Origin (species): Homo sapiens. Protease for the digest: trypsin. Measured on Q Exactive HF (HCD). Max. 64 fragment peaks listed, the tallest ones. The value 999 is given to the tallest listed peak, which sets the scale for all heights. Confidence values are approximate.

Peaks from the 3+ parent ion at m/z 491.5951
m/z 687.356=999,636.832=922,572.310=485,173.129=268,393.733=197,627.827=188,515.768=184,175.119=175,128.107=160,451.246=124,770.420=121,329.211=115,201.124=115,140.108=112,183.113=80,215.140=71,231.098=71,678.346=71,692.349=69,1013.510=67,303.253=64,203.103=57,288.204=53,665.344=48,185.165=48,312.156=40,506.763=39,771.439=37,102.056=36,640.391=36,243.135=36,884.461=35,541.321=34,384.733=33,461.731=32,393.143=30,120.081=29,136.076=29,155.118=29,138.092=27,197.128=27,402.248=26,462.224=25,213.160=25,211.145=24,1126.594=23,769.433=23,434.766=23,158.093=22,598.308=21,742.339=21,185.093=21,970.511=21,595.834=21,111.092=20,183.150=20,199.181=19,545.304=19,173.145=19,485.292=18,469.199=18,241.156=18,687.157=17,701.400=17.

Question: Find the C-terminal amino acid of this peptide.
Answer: R (arginine).

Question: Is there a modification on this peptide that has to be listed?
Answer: No reportable modification.

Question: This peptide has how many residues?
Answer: 12 residues.

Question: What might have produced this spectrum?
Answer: VTELEDEVRNLR (very strong)

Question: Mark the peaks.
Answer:
- y1 +R, 175.119
- y2 +L, 288.204
- y3 +N, 402.248
- y5^2 +VR, 329.211
- y6^2 +E, 393.733
- y7^2 +D, 451.246
- y8^2 +E, 515.768
- y9^2 +L, 572.310
- y10^2 +E, 636.832
- y11^2 +T, 687.356
- b2 +VT, 201.124
- y1-NH3, 158.093
- y4-NH3, 541.321
- y5-NH3, 640.391
- y6-NH3, 769.433
- y7-NH3, 884.461
- y8-NH3, 1013.510
- y8-H2O^2, 506.763
- y9-NH3, 1126.594
- y10-H2O^2, 627.827
- y11-H2O^2, 678.346
- b2-H2O, 183.113
- b3-H2O, 312.156
- a2, 173.129
- internal-TE-CO, 203.103
- internal-EL-CO, 215.140
- internal-TE, 231.098
- internal-EL, 243.135
- immonium E, 102.056

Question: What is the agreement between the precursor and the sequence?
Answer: Using the theoretical m/z of 491.5950, one obtains an error of +0.3 ppm.

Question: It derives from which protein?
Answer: WD repeat-containing protein 18 (WDR18, Q9BV38), residues 402 to 413.

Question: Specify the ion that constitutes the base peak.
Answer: Ion: y11^2. m/z: 687.356. Corresponds to the last 11 residues (TELEDEVRNLR), charge 2+.

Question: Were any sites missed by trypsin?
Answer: 1 in total, after R9.